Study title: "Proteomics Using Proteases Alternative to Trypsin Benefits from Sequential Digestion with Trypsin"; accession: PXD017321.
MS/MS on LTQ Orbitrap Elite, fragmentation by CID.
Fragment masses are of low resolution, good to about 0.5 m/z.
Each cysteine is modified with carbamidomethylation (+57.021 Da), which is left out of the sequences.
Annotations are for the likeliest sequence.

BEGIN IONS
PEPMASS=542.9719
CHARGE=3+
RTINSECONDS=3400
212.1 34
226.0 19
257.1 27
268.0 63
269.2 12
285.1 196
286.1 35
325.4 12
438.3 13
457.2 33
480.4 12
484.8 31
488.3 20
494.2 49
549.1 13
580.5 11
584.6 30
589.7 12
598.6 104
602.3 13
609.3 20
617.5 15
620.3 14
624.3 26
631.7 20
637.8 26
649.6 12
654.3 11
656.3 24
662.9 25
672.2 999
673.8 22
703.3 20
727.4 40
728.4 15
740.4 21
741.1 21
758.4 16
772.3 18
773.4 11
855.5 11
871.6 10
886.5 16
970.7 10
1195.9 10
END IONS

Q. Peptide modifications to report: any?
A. No, none to report.

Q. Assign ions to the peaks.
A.
  257.1 a2
  268.0 b2-17
  285.1 b2
  457.2 y4
  609.3 b5
  656.3 y6
  662.9 y12-18^2
  672.2 y12^2
  727.4 y7
  728.4 y7 iso1
  855.5 y8

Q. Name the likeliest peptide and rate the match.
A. FHPQVYKAAKPLVE [confident, 99%]

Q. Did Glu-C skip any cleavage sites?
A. None present.

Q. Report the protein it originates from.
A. NAD/NADP-dependent indole-3-acetaldehyde reductase (SPAC19G12.09, O13848), residues 168 to 181.

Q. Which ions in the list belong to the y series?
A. y4, y6, y7, y8 and y12.

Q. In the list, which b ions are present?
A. b2 and b5.